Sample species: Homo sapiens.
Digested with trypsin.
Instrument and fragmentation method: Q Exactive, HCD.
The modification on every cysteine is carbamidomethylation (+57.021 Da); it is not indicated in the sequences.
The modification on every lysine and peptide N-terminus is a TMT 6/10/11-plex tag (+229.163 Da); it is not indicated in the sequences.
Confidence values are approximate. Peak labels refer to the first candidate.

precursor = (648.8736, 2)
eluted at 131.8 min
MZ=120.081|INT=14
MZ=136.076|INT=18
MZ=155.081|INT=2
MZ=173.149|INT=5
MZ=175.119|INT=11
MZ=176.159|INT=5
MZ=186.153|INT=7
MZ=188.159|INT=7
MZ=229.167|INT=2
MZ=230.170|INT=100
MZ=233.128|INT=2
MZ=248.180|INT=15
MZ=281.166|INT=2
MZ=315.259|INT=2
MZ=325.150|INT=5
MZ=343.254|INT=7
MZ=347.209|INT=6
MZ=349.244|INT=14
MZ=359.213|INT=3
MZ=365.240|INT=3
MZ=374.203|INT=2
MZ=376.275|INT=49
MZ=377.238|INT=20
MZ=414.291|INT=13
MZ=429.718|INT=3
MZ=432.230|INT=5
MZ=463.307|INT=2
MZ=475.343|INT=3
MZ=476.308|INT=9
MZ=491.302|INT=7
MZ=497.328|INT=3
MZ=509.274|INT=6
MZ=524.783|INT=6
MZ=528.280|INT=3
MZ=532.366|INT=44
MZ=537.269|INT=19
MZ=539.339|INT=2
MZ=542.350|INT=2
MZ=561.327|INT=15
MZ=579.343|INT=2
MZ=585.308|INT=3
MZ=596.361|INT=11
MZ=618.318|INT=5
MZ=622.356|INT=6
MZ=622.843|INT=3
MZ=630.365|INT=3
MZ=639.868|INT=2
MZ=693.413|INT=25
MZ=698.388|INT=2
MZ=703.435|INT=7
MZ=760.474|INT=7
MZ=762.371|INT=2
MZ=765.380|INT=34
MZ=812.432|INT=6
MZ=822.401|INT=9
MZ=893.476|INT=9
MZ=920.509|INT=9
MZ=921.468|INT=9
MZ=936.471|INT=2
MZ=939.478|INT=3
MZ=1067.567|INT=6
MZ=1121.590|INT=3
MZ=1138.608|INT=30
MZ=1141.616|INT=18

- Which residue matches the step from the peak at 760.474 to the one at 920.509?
  The difference is 160.035, which corresponds to cysteine (C) with carbamidomethylation, residue mass 160.031.

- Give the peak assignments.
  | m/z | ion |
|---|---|
| 376.275 | y_1 +K |
| 475.343 | y_2 +V |
| 532.366 | y_3 +G |
| 760.474 | y_5 +LD |
| 920.509 | y_6 +C |
| 377.238 | b_1 +F |
| 537.269 | b_2 +C |
| 765.380 | b_4 +LD |
| 822.401 | b_5 +G |
| 921.468 | b_6 +V |
| 630.365 | y_4-NH3 |
| 349.244 | a_1 |
| 509.274 | a_2 |
| 622.356 | a_3 |
| 893.476 | a_6 |
| 639.868 | prec-H2O²⁺ |
| 120.081 | imm(F) |
| 230.170 | tag ion |

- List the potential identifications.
  - FCLDGVK - high

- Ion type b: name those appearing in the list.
  b1, b2, b4, b5 and b6.